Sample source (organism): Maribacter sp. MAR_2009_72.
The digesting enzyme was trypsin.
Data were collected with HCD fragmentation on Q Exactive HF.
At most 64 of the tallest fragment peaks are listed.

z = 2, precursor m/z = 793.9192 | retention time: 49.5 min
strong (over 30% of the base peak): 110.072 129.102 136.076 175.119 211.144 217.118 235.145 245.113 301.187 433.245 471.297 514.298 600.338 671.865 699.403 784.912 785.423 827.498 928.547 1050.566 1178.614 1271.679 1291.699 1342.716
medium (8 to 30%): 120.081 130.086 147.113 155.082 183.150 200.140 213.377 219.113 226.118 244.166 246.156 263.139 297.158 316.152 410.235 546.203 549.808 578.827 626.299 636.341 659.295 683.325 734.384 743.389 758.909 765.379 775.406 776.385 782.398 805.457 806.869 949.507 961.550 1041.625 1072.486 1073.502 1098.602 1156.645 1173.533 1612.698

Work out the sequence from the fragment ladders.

For the precursor at m/z 793.9192 in charge state 2+, the neutral mass is 1585.824 Da.

Series: y; read from: C-terminus; start: water plus a proton (19.018):
y1 147.113: +128.095 = K
y2 244.166: +97.053 = P
y3 301.187: +57.021 = G
y5 471.297: +170.110 = possibly A + V, or G + L/I
y6 600.338: +129.041 = E
y7 699.403: +99.065 = V
y8 827.498: +128.095 = K
y9 928.547: +101.049 = T
y10 1041.625: +113.078 = L/I
y11 1156.645: +115.020 = D
y12 1271.679: +115.034 = D
y13 1342.716: +71.037 = A
End of the y ladder to MH+: 244.12 = possibly F + P, or L/I + M

b series, N-terminal residue first, counted from a proton (1.007):
b2 245.113: +244.106 = possibly F + P, or L/I + M, or M(+15.99) + P
b3 316.152: +71.039 = A
b5 546.203: +230.051 = tentatively D + D
b6 659.295: +113.092 = L/I

Reading, N- to C-terminus: <244.106>ADDLTKVE<170.110>GPK (unresolved stretches are given as masses). L is written for L/I.

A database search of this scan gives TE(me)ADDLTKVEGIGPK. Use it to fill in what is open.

TE(me) accounts for the 244.106 gap (calc. 244.106).
GI accounts for the 170.110 gap (calc. 170.106).
Whole peptide: calculated 1585.820 Da, measured 1585.824.

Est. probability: 0.90
Assignments: b2 (245.113) | a2 (217.118) | y9 (928.547) | y13^2 (671.865) | y13 (1342.716) | y3 (301.187) | y1-H2O (129.102) | y7 (699.403) | y12 (1271.679) | precursor-H2O^2 (784.912) | y5 (471.297) | y8 (827.498) | y6 (600.338) | y11 (1156.645) | y10 (1041.625) | y2 (244.166) | y1 (147.113) | y11^2 (578.827) | y14^2 (743.389) | b5 (546.203) | int GP (155.082) | y12^2 (636.341) | y1-NH3 (130.086) | b3 (316.152) | y14-H2O^2 (734.384) | b6 (659.295)